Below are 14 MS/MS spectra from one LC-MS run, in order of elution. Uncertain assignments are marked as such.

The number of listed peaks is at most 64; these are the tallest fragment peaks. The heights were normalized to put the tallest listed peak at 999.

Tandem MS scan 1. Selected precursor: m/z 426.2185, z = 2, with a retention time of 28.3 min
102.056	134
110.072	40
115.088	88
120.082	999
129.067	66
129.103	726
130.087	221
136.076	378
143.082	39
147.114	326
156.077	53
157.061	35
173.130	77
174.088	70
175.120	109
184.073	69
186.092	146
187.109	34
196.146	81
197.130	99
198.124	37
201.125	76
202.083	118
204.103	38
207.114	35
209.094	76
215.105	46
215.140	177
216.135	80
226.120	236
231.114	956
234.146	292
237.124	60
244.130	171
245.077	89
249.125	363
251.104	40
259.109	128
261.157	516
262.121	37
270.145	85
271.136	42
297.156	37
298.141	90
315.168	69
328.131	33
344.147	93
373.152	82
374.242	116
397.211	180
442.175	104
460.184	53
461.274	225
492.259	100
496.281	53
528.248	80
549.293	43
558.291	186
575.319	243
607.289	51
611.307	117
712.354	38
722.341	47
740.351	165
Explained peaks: a(1) (102.056), immonium F (120.082), y(1)-H2O (129.103), y(1)-NH3 (130.087), y(1) (147.114), y(2)-NH3 (244.130), a(2) (249.125), b(2)-H2O (259.109), y(2) (261.157), int(NSL-H2O) (297.156), int(NSL) (315.168), b(3)-H2O (373.152), y(3) (374.242), b(4)-H2O (460.184), y(4) (461.274), y(5)-NH3 (558.291), y(5) (575.319)
Proposed sequence: EFNSLNK [strong]
Cleavages seen: 5 of 6

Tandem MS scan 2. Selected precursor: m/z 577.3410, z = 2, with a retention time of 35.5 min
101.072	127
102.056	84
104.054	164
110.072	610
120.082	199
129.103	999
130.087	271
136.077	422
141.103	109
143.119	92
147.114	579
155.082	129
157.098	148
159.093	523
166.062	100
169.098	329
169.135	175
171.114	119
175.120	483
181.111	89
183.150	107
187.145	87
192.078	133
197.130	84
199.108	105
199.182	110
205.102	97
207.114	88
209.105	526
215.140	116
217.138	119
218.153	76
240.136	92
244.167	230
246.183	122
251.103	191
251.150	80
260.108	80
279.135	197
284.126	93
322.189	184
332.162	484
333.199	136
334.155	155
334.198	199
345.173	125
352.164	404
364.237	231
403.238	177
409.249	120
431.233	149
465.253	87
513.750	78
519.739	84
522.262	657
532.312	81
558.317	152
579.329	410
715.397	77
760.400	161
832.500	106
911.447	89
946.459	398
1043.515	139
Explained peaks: immonium E (102.056), immonium H (110.072), immonium F (120.082), y(1)-H2O (129.103), y(1)-NH3 (130.087), y(1) (147.114), a(2) (181.111), b(2) (209.105), y(2) (244.167), b(3) (322.189), int(HII) (364.237), y(7) (832.500)
Proposed sequence: AHIIAFEKPK [very weak]

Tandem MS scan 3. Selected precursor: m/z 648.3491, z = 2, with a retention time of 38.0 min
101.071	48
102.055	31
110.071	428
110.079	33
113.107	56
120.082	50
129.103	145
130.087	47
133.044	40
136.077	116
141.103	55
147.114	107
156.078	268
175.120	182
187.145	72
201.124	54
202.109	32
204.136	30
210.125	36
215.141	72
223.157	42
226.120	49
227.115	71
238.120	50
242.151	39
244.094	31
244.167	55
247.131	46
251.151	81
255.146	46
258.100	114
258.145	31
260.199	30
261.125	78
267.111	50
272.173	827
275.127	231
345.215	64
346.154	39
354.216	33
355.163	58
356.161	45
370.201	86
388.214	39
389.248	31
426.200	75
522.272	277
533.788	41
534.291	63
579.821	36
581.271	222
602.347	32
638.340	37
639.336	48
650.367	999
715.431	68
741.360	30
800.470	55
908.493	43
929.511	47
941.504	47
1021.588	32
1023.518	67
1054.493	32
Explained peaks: -
Proposed sequence: unidentified

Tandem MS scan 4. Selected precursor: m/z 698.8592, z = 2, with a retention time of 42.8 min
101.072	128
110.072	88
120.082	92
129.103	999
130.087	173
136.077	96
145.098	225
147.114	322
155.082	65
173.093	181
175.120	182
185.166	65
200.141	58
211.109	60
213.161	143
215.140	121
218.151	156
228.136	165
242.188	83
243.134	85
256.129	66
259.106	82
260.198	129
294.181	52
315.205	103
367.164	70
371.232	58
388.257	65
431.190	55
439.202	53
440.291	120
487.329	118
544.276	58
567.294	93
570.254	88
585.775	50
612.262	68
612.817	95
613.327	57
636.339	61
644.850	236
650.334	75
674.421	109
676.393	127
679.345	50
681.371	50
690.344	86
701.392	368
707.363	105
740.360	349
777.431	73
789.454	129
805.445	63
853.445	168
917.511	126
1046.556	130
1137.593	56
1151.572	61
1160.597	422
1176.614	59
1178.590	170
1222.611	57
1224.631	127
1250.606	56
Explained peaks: -
Proposed sequence: unknown

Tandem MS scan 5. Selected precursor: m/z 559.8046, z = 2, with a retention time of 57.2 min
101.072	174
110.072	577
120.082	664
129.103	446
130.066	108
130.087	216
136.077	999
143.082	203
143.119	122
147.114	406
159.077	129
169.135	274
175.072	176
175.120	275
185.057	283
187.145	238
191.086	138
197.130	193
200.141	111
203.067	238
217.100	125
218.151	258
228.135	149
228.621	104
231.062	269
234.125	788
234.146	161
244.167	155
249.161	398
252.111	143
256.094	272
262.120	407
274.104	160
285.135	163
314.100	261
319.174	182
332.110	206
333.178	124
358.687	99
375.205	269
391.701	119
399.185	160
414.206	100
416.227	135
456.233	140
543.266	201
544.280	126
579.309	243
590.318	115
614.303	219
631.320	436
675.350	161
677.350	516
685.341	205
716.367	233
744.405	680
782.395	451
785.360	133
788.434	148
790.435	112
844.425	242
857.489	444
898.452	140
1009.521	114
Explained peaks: immonium Q (101.072), immonium F (120.082), y(1) (175.120), a(2) (234.125), b(2) (262.120), b(3) (375.205), y(4) (416.227), y(6) (631.320), y(7) (744.405), y(8) (857.489)
Proposed sequence: NFIISQGPSR [strong]
Cleavages seen: 5 of 9; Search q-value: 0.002; Source protein: glutamate--tRNA ligase (GUS1, A0A1D8PQL8)

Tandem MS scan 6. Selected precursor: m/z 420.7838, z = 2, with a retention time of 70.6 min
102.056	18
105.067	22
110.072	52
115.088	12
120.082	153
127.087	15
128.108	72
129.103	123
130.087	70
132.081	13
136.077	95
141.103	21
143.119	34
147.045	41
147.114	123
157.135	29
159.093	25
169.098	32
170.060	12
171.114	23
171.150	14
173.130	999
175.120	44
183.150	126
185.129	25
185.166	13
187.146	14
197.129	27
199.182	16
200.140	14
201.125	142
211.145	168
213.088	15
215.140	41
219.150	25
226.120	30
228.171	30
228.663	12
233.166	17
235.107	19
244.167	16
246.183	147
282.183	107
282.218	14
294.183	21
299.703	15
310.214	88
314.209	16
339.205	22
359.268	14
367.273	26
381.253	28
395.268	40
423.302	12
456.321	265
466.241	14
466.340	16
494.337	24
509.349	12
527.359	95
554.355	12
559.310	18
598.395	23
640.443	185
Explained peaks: y(1)-H2O (129.103), y(1)-NH3 (130.087), int(AP-CO) (141.103), y(1) (147.114), int(LA-CO) (157.135), int(AP) (169.098), a(2) (173.130), int(PI-CO) (183.150), int(LA) (185.129), b(2) (201.125), int(PI) (211.145), y(2)-H2O (228.171), y(4)(2+) (228.663), y(2) (246.183), int(LAP) (282.183), int(PIV) (310.214), b(3) (314.209), y(3) (359.268), int(APIV) (381.253), int(ILAP) (395.268), y(4) (456.321), y(5) (527.359), y(6) (640.443)
Proposed sequence: SILAPIVK [strong]
Cleavages seen: 6 of 7; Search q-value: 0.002; Source protein: CBS domain-containing protein (CAALFM_C207080CA, Q59Z37)

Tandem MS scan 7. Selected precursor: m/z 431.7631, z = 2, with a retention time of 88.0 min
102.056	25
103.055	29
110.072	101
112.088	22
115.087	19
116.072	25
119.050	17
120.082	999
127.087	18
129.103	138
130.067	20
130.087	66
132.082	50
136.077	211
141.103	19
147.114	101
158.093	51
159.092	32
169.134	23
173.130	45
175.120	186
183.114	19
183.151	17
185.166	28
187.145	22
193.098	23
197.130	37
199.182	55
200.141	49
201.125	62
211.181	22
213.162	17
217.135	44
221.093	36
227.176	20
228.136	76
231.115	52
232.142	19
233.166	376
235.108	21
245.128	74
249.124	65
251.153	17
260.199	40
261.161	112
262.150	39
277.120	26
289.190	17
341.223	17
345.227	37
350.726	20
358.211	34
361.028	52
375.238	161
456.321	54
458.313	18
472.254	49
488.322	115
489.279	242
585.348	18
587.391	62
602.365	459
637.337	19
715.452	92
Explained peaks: immonium R-NH3 (112.088), immonium F (120.082), y(1)-NH3 (158.093), int(LS-CO) (173.130), y(1) (175.120), int(LS-H2O) (183.114), int(LI-CO) (199.182), int(IN-CO) (200.141), int(LS) (201.125), int(LI) (227.176), int(IN) (228.136), a(2) (233.166), y(2)-NH3 (245.128), b(2) (261.161), y(2) (262.150), int(LIN) (341.223), y(3)-NH3 (358.211), y(3) (375.238), y(4)-NH3 (472.254), y(4) (489.279), y(5) (602.365), y(6) (715.452)
Proposed sequence: FLINLSR [strong]
Cleavages seen: 6 of 6; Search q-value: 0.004; Source protein: Transmembrane protein 135 N-terminal domain-containing protein (CAALFM_C205820WA, A0A1D8PHH8)

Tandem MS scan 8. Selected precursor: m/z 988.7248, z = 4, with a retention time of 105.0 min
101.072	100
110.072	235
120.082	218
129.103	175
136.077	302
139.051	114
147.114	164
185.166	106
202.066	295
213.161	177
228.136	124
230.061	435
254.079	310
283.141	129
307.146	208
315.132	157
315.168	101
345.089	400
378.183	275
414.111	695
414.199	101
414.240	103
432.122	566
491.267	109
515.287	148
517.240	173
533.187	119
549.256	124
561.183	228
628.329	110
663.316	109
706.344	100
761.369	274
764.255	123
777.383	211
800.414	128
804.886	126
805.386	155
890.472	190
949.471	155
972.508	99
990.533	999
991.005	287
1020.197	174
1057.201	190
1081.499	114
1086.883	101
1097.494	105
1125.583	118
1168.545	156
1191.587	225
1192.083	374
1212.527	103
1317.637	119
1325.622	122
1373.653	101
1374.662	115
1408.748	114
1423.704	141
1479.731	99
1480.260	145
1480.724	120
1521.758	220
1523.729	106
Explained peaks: -
Proposed sequence: no reliable match

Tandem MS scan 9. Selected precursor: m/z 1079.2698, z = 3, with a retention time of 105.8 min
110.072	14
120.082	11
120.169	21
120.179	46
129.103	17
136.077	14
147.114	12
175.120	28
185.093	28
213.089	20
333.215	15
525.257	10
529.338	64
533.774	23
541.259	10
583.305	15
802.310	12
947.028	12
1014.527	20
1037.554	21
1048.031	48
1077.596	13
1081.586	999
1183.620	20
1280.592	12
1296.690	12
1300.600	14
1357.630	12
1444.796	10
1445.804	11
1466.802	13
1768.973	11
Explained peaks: -
Proposed sequence: unassigned

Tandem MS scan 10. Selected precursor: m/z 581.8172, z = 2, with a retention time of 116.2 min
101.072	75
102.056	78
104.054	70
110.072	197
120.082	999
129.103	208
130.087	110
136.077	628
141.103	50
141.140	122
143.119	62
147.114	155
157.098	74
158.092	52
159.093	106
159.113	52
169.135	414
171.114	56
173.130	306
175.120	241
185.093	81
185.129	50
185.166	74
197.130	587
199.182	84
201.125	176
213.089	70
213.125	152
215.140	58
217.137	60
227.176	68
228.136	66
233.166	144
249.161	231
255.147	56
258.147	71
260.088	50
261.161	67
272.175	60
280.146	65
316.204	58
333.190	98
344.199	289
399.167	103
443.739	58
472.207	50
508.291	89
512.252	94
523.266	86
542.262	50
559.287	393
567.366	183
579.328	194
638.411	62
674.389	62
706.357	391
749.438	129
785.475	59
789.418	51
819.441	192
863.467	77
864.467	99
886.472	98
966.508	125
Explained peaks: y(1)-H2O (129.103), y(1)-NH3 (130.087), immonium Y (136.077), y(1) (147.114), immonium W (159.093), a(2) (249.161), y(7)(2+) (443.739), y(5) (674.389), y(6) (789.418), y(7) (886.472)
Proposed sequence: YLPDWLIDK [moderate]

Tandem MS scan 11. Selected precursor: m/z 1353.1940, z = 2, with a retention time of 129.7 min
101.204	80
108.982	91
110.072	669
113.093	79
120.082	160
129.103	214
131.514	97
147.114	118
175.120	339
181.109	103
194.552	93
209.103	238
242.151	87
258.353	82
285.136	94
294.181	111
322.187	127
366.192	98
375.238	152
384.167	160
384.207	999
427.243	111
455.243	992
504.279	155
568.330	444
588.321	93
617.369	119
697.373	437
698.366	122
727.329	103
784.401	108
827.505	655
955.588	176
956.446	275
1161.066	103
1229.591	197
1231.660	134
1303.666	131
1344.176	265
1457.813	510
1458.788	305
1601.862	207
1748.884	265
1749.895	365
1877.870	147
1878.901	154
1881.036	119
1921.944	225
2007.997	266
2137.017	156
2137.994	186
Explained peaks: immonium H (110.072), immonium F (120.082), y(1) (175.120), int(HA-CO) (181.109), int(HA) (209.103), int(FH) (285.136), int(HAI) (322.187), b(3)-H2O (366.192), y(3) (375.238), b(3) (384.207), b(4) (455.243), y(4) (504.279), b(5) (568.330), y(5) (617.369), b(6) (697.373), b(7) (784.401), y(7) (827.505), y(8) (955.588), b(9) (956.446), precursor-NH3(2+) (1344.176), y(12) (1457.813), y(14) (1601.862), b(17) (1877.870), y(18) (2007.997), y(19) (2137.017)
Proposed sequence: VFHAIESGDFGSPEEFKPLIESIR picked at isotope +1 [strong]
Cleavages seen: 14 of 23

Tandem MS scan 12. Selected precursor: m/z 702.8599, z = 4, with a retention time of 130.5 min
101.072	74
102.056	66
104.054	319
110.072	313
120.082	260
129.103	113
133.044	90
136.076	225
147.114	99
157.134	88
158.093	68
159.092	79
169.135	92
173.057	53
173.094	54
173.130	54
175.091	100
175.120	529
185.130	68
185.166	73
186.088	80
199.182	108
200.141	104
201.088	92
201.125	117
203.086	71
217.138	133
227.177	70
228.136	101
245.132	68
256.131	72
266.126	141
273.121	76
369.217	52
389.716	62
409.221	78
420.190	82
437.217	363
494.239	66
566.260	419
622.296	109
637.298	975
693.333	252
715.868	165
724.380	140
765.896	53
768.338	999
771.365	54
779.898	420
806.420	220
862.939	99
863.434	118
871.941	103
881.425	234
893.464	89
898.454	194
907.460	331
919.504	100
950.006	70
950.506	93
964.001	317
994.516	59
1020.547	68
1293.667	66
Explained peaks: -
Proposed sequence: no peptide assigned

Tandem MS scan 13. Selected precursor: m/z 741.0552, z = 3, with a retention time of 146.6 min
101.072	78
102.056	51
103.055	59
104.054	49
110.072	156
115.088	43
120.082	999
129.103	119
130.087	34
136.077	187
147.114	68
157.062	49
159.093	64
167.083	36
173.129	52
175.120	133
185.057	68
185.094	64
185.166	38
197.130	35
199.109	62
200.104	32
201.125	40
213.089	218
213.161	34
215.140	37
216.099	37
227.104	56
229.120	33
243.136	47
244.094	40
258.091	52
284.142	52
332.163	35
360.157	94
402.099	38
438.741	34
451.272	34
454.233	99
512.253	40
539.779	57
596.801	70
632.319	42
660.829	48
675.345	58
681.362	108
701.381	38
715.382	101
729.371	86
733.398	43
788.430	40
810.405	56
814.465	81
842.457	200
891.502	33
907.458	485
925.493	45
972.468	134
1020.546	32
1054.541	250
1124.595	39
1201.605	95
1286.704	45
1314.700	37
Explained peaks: -
Proposed sequence: no peptide assigned

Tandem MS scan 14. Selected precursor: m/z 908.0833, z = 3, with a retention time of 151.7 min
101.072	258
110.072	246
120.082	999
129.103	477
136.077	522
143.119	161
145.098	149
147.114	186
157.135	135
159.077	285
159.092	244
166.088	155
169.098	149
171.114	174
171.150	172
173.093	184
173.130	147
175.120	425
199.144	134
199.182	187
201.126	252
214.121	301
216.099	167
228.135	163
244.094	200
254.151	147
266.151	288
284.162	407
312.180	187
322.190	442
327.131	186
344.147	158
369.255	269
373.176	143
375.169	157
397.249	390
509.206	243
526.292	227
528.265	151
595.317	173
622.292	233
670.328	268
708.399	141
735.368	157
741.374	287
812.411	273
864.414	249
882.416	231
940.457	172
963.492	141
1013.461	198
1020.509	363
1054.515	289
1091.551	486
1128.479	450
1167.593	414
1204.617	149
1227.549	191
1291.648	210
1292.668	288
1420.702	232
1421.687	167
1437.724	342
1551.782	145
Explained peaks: -
Proposed sequence: unidentified

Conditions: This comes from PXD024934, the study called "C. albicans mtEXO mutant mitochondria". organism=Candida albicans. Isolated mitochondria; filter-aided sample preparation with trypsin digestion on 30 kDa spin filters; LC-MS/MS on an LTQ Orbitrap Elite. The sample: material: isolated mitochondria; extract: FASP trypsin digest. Enzyme used for proteolysis: trypsin. Spectra from LTQ Orbitrap Elite, fragmentation method HCD.